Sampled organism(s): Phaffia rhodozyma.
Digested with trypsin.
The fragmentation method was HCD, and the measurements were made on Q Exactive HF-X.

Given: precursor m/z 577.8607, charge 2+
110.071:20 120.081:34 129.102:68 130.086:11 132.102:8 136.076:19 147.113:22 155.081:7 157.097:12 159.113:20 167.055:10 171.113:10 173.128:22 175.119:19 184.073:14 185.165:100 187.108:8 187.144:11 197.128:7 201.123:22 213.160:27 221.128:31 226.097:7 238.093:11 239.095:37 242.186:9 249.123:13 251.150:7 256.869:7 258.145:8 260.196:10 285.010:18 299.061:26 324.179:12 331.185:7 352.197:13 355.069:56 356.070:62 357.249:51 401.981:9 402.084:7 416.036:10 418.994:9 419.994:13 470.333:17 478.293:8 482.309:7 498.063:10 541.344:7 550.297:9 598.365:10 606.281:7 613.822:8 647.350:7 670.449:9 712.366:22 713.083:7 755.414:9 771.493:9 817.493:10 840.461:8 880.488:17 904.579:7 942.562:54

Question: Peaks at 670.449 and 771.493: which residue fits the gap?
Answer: The difference is 101.044, which corresponds to threonine (T), residue mass 101.048.

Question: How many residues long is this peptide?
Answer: Residues: 11.

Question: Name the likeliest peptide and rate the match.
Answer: LVGNTSILPLK (prob. 0.99)

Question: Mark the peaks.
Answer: 147.11 = y1 | 260.20 = y2 | 357.25 = y3 | 470.33 = y4 | 670.45 = y6 | 771.49 = y7 | 942.56 = y9 | 213.16 = b2 | 129.10 = y1-H2O | 130.09 = y1-NH3 | 185.17 = a2 | 242.19 = a3

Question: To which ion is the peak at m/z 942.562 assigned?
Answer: m/z 942.562 is identified as y9, representing the last 9 residues (GNTSILPLK), charge 1+.

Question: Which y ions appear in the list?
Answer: y1, y2, y3, y4, y6, y7 and y9.

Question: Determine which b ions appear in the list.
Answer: b2.